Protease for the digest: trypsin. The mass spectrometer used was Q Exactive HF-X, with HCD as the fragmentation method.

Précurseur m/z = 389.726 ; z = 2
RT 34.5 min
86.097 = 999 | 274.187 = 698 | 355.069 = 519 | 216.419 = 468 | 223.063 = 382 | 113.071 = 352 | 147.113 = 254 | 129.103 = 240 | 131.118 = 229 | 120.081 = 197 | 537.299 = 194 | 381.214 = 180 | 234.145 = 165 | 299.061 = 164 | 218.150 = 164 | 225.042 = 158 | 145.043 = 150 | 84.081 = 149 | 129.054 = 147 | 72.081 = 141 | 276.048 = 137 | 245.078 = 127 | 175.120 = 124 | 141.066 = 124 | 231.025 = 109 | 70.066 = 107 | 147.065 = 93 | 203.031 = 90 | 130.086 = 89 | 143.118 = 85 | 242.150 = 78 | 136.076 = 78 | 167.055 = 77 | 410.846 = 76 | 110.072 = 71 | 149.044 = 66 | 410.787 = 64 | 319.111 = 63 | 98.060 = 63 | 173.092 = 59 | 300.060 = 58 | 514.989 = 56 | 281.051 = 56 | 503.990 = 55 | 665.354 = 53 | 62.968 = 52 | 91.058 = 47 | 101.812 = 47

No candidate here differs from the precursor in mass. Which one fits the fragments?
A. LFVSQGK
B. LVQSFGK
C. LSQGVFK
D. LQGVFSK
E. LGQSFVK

Pick D, LQGVFSK. How many b and y ions match? 2 for A, 2 for B, 2 for C, 6 for D and 2 for E.

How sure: 95%
Peak assignments:
- y1, 147.11
- y2, 234.15
- y3, 381.21
- y5, 537.30
- y6, 665.35
- b2, 242.15
- y1-18, 129.10
- y1-17, 130.09
- V immonium, 72.08
- K-17 immonium, 84.08
- L/I immonium, 86.10
- F immonium, 120.08